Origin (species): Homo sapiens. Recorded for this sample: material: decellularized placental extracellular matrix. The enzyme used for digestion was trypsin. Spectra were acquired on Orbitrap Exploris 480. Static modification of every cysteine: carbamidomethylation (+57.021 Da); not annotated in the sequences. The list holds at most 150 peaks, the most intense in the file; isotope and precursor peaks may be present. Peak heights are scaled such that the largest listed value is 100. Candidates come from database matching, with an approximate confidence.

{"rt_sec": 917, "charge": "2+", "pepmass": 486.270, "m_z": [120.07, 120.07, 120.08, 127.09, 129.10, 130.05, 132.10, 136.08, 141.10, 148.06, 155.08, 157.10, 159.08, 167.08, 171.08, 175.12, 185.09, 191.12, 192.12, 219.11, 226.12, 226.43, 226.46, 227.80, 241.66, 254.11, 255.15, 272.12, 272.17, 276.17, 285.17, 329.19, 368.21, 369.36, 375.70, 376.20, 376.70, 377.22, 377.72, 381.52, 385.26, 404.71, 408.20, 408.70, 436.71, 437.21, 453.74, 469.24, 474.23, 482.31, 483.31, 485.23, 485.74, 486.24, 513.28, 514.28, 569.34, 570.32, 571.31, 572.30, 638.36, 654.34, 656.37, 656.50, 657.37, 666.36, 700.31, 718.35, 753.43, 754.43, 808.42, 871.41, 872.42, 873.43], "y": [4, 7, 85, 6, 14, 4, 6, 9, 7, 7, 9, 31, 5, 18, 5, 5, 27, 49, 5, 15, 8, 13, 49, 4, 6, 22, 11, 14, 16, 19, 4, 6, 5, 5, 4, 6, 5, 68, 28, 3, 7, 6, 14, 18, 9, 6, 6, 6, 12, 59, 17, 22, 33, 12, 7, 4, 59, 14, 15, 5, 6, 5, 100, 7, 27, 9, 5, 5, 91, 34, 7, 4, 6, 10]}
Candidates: {"FAPSSPIPR": "confident, 99%"}
Modifications: none
Formula: C45H70N12O12
Calculated mass: 970.5236 Da
Explained intensity: 66%
Bond coverage: 7 of 8
Protein's organism: Homo sapiens
Neutral mass: 970.525 Da
Specificity: one end was not made by the enzyme
Order taken from the database: F1-A2
Fragment annotation:
ion	m/z
immonium F	120.08
int(PS-CO)	157.10
int(PS-H2O)	167.08
y1	175.12
int(PS)	185.09
a2	191.12
a2 M+1	192.12
b2	219.11
y4^2	241.66
int(PSS-H2O)	254.11
y2-NH3	255.15
int(PSS)	272.12
y2	272.17
y5-H2O^2	276.17
y5^2	285.17
y7-H2O^2	368.21
y7^2	377.22
y7^2 M+1	377.72
y3	385.26
y4	482.31
y4 M+1	483.31
y5	569.34
y6-H2O	638.36
y6	656.37
y6 M+1	657.37
y7	753.43
y7 M+1	754.43